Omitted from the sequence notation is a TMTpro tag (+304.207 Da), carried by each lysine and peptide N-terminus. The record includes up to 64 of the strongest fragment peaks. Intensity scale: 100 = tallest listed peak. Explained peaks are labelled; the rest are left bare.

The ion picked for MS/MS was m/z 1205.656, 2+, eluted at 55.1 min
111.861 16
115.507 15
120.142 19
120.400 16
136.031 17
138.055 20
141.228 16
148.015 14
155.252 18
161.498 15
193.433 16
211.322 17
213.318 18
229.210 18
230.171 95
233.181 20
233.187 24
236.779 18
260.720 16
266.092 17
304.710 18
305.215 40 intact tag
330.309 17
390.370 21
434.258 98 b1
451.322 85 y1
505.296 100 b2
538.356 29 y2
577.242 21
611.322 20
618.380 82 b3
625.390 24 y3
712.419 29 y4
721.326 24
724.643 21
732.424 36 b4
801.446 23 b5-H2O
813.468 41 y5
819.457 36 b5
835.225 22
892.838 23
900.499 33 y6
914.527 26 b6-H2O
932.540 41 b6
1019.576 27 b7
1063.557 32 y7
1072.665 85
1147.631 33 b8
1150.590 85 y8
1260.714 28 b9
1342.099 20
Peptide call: EALNSLSQLSYSTSSSK [very strong]
Elemental formula: C91[13C]14H174N22[15N]4O37
Calculated monoisotopic mass: 2409.2884 Da
Intensity explained: 56%
Cleavages seen: 16 of 16
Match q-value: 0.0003
Residues the ladder does not order: none

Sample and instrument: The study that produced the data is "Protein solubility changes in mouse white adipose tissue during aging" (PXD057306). Sample origin: Mus musculus. The peptides come from proteins digested with trypsin. MS instrument: Q Exactive HF | fragmentation: HCD.